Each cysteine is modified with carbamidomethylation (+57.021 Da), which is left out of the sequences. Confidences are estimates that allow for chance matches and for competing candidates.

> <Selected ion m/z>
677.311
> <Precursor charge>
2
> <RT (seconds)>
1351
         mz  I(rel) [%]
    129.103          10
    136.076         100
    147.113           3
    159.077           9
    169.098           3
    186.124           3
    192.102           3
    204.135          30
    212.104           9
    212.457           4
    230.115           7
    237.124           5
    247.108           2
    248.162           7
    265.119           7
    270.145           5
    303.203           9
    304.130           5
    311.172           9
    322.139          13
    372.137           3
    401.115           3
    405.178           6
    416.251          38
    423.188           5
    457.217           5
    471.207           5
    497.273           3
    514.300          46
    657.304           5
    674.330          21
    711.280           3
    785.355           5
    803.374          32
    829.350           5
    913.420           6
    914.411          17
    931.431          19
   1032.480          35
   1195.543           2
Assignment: TGYTQECPNVGK - 99%
Monoisotopic mass: 1352.6031 Da | Share of listed intensity explained: 85% | Bonds covered: 9 of 11 | Protein: Hypothetical glycine betaine/L-proline ABC transporter, periplasmic glycine betaine-binding protein (BruAb1_1566, Q57BU2) | Protein positions: 245-256 | Protein's organism: Brucella abortus | Observed mass: 1352.607 Da | Order taken from the database: T1-G2, P8-N9
Fragment assignments:
ion	m/z
y1	147.113
y2	204.135
y3	303.203
y5	514.300
y6	674.330
y7	803.374
y8	931.431
y9	1032.480
y10	1195.543
b2	159.077
b3	322.139
b4	423.188
y1-H2O	129.103
y2-H2O	186.124
y5-NH3	497.273
y6-NH3	657.304
y7-H2O	785.355
y8-H2O	913.420
y8-NH3	914.411
y8-H2O++	457.217
b3-H2O	304.130
b4-H2O	405.178
int PN	212.104
int TQ	230.115
int YT-CO	237.124
int YT-H2O	247.108
int YT	265.119
int PNV	311.172
int CPN	372.137
Y immonium	136.076

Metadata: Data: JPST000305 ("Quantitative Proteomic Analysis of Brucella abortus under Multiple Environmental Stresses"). Derived from Brucella abortus. Conditions of this sample: strain: 104-M; material: cells. Proteolysis was carried out with trypsin. Which instrument? Q Exactive.